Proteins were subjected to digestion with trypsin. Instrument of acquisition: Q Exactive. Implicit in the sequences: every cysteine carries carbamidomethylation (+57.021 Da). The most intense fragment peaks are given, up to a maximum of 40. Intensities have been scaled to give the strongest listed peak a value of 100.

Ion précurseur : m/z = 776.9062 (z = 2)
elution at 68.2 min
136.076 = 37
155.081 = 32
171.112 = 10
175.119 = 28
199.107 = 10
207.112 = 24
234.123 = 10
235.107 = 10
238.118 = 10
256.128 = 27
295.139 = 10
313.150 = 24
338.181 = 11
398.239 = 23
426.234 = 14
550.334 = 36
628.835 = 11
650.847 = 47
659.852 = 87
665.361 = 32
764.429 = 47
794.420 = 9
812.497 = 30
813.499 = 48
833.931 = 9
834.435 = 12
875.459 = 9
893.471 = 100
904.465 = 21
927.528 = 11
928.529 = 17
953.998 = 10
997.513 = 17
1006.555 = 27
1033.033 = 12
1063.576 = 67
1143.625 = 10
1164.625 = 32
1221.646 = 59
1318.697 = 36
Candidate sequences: {"YAPGTGIEVDLVYR": "99%"}
Modified residues: none; Calculated mass: 1551.7933 Da; Mass error: +2.9 ppm; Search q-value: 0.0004; Observed mass: 1551.798 Da
Fragment assignments:
136.076,Imm-Y
155.081,int. PG
171.112,int. GI
175.119,y1
207.112,a2
235.107,b2
238.118,int. PGT-H2O
256.128,int. PGT
313.150,int. PGTG
338.181,y2
426.234,int. PGTGI
550.334,y4
650.847,y12-H2O^2+
659.852,y12^2+
665.361,y5
764.429,y6
875.459,y7-H2O
893.471,y7
1006.555,y8
1063.576,y9
1164.625,y10
1221.646,y11
1318.697,y12